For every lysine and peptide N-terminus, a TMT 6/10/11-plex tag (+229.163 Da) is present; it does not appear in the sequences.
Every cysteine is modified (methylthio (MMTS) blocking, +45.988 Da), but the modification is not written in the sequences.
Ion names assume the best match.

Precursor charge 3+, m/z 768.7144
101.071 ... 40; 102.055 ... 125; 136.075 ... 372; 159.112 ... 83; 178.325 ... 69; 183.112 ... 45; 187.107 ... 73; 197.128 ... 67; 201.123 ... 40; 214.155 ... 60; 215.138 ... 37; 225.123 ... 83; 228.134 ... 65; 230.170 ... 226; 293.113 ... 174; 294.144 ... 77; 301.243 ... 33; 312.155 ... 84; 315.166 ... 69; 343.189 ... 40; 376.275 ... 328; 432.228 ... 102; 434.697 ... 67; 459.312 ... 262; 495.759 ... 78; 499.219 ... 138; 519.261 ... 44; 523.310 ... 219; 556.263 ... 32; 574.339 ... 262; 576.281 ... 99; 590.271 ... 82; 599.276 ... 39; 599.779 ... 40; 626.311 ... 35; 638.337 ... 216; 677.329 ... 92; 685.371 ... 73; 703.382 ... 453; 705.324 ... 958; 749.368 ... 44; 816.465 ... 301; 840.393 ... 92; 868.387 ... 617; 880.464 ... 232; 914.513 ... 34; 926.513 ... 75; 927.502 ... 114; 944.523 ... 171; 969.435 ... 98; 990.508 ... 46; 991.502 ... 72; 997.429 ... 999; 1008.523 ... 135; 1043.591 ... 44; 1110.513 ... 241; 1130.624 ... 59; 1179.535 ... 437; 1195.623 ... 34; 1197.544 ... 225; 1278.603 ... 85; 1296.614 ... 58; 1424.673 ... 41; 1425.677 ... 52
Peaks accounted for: y1 +K (376.275); y2 +M(+15.99) (523.310); y3 +N(+0.98) (638.337); y5 +IE (880.464); y6 +Q (1008.523); b2 +SD (432.228); b3 +S (519.261); b4 +G (576.281); b5 +E (705.324); b6 +Y (868.387); b7 +E (997.429); b8 +L (1110.513); b9 +S (1197.544); b10 +V (1296.614); b11 +Q (1424.673); y2-CH4SO (459.312); y3-CH4SO (574.339); y4-CH4SO (703.382); y4-H2O (749.368); y5-CH4SO (816.465); y6-CH4SO (944.523); y6-H2O (990.508); y6-NH3 (991.502); y6-H2O++ (495.759); y7-CH4SO (1043.591); y8-CH4SO (1130.624); b9-H2O (1179.535); b10-H2O (1278.603); a5 (677.329); a6 (840.393); a7 (969.435); internal SV-CO (159.112); internal LS-H2O (183.112); internal SV (187.107); internal LS (201.123); internal VQ (228.134); internal EY (293.113); internal SVQ (315.166); immonium Q (101.071); immonium E (102.055); immonium Y (136.075); intact tag (230.170); b11 isotope (1425.677)
Peptide call: SDSGEYELSVQIEN(+0.98)M(+15.99)K [almost certain]
Chemical formula: C92[13C]8H160N20[15N]2O37S
Calculated monoisotopic mass: 2303.1245 Da
Share of listed intensity explained: 87%
Cleavages seen: 13 of 15
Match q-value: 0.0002
Protein: Myosin-binding protein C, fast-type (Mybpc2, Q5XKE0)
Measured neutral mass: 2303.121 Da
Order not shown by the fragments: S1-D2, I12-E13

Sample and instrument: The material is from Mus musculus. Conditions of this sample: strain: C57BL/6J; material: quadriceps muscle; extract: TiO2 phosphopeptide enrichment (acetyl-lysine flow-through); sex: female; mixed groups: young, aged, aged + Corylin, pooled reference. Digestion protease: trypsin. What were the spectra measured on? Orbitrap Fusion Lumos.